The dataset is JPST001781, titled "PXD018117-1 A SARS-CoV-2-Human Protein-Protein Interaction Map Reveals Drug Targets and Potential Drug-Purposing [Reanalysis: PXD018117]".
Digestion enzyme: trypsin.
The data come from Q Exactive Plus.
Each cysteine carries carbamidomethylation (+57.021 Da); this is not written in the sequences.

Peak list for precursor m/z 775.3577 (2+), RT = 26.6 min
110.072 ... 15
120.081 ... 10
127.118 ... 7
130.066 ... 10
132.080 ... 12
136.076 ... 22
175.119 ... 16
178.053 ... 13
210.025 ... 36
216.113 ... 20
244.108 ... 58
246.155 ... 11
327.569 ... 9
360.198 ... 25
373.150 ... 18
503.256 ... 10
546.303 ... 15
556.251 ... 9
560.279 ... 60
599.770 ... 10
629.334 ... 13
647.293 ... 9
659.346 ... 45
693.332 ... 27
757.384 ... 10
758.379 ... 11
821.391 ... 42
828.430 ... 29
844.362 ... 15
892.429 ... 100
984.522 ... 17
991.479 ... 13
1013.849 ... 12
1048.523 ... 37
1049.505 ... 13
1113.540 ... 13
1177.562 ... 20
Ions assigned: y1 +R (175.119) | y3 +GQ (360.198) | y5 +SV (546.303) | y6 +M(+15.99) (693.332) | y7 +Q (821.391) | y8 +A (892.429) | y10 +GV (1048.523) | y11 +E (1177.562) | b2 +GW (244.108) | b3 +E (373.150) | y6-CH4SO (629.334) | y8-CH4SO (828.430) | y10-CH4SO (984.522) | a2 (216.113)
Leading candidate: GWEEGVAQM(+15.99)SVGQR
Confidence: confident, 99%
Close rivals: nothing close
Precursor error: +1.1 ppm | Matched intensity: 54% | Cleavages seen: 9 of 13 | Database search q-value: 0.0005